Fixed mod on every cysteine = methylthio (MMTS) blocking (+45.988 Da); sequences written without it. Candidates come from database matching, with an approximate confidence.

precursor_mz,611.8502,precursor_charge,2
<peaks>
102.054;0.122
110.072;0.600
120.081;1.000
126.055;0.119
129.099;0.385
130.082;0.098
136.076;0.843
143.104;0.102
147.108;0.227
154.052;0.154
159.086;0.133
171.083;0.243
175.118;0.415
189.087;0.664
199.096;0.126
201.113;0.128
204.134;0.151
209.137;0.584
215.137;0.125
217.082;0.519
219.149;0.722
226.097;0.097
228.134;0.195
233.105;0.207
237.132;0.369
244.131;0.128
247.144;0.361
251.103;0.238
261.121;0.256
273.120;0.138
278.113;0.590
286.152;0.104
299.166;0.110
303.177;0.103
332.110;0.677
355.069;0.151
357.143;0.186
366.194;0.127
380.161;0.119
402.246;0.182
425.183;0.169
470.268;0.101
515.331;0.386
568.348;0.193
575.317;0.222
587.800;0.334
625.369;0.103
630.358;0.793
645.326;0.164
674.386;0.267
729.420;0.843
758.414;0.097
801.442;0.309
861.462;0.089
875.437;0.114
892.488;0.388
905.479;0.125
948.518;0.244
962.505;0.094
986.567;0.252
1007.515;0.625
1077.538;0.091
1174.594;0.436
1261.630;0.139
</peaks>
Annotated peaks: y2 +GK = 204.134 | y6 = 568.348 | y7 +G = 625.369 | y10 +FLT = 986.567 | b2 +HV = 237.132 | b3-H2O = 366.194 | a2 = 209.137 | imm. H = 110.072 | imm. F = 120.081
Candidate sequences:
#1 HVFLTGPPGIGK | probable
Modified residues: none; Calculated mass: 1221.6870 Da; Error: -0.9 ppm; Bond coverage: 4 of 11; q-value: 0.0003; Precursor neutral mass: 1221.686 Da; Order not shown by the fragments: H1-V2, F3-T5, P7-I10, G11-K12
Likely interfering peptide: SEDYVDIVQR, charge 2, m/z 612.30; its peaks: y1 = 175.118 | b2 = 217.082 | y2 = 303.177 | b3 = 332.110 | y3 = 402.246 | y4 = 515.331 | y5 = 630.358 | y7 = 892.488 | y8 = 1007.515

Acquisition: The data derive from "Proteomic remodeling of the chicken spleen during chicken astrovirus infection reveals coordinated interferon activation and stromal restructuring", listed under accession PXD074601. The sample under study is from Gallus gallus. Experimental condition: strain: specific-pathogen-free White Leghorn; material: spleen; time: 4 days post-infection. Peptides were generated by digestion with trypsin. Acquisition instrument: Q Exactive.